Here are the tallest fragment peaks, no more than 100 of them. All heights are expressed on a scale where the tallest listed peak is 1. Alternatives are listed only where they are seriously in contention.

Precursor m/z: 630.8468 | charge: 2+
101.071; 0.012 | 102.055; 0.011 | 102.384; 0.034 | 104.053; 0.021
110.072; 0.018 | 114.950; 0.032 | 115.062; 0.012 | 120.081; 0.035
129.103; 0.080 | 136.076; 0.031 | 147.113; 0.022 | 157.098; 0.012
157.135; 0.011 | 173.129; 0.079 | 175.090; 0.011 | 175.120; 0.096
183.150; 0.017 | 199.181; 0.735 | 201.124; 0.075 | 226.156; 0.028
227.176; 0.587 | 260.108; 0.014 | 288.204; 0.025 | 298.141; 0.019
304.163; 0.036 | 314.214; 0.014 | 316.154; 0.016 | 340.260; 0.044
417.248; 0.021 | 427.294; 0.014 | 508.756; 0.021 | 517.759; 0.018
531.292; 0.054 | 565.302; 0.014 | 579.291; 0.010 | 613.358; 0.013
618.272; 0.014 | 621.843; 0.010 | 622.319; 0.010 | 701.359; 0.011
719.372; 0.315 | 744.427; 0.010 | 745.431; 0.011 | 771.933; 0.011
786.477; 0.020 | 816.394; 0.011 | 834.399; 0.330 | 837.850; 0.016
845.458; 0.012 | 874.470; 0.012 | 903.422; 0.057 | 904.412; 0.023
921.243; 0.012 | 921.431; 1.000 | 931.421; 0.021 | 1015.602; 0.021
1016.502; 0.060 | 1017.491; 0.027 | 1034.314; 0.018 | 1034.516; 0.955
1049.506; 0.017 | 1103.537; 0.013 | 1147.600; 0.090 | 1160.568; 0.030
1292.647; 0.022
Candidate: LLLSDSTNIER
Probability correct: 99%
Modifications: none | Molecular formula: C53H93N15O20 | Theoretical neutral mass: 1259.6721 Da | Error: +5.5 ppm | Intensity explained: 87% | Species: Nitratidesulfovibrio vulgaris | Order not fixed by the main ion series: S6-T7
Marked peaks: 921.431 [y8], 1034.516 [y9], 199.181 [a2], 227.176 [b2], 834.399 [y7], 719.372 [y6], 175.120 [y1], 1147.600 [y10], 173.129 [internal LS-28], 201.124 [internal LS], 1016.502 [y9-18], 903.422 [y8-18], 531.292 [y4], 340.260 [b3], 304.163 [y2], 1017.491 [y9-17], 904.412 [y8-17], 508.756 [y9-18(2+)], 417.248 [y3], 298.141 [internal LSD-18], 517.759 [y9(2+)], 316.154 [internal LSD], 565.302 [y10-18(2+)], 427.294 [b4], 816.394 [y7-18], 701.359 [y6-18], 102.055 [immonium E], 621.843 [p-18(2+)]

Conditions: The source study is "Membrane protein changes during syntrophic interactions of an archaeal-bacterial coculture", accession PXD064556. Species listed for the study: Nitratidesulfovibrio vulgaris str. Hildenborough and Methanococcus maripaludis S2. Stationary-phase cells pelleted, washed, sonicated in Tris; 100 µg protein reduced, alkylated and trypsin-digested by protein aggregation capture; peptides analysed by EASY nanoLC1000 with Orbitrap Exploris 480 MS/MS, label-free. The sample: material: whole cells; medium: CCMA medium, anaerobic, 37 °C; time: stationary phase. The sample was digested using trypsin. Data were collected with HCD fragmentation on Orbitrap Exploris 480.